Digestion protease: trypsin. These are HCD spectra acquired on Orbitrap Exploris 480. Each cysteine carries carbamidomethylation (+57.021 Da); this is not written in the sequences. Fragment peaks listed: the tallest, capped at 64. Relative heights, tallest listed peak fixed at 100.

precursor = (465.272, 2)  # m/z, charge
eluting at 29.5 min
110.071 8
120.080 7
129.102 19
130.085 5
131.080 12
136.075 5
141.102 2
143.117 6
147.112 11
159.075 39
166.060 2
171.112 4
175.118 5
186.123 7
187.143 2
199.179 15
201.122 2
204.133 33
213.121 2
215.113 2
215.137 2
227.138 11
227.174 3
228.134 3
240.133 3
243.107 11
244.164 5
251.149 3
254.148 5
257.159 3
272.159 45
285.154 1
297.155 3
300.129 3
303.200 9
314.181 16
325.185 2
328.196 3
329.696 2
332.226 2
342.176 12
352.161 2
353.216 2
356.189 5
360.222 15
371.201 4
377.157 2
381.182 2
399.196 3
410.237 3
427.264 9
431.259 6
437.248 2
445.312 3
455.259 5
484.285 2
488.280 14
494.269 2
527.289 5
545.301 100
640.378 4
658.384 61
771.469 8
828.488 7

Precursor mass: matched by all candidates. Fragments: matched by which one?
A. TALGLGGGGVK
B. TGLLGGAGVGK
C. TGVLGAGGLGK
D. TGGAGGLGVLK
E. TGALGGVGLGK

Option B, TGLLGGAGVGK.

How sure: confident, 99%
Peak annotations:
129.102  y1-H2O
130.085  y1-NH3
131.080  a2
143.117  internal GL-CO
147.112  y1
159.075  b2
171.112  internal GL
186.123  y2-H2O
199.179  internal LL-CO
204.133  y2
227.174  internal LL
228.134  internal LGG
243.107  internal GGAG
244.164  a3
254.148  b3-H2O
272.159  b3
285.154  internal GAGV
303.200  y3
329.696  y8²⁺
360.222  y4
431.259  y5
488.280  y6
545.301  y7
658.384  y8
771.469  y9
828.488  y10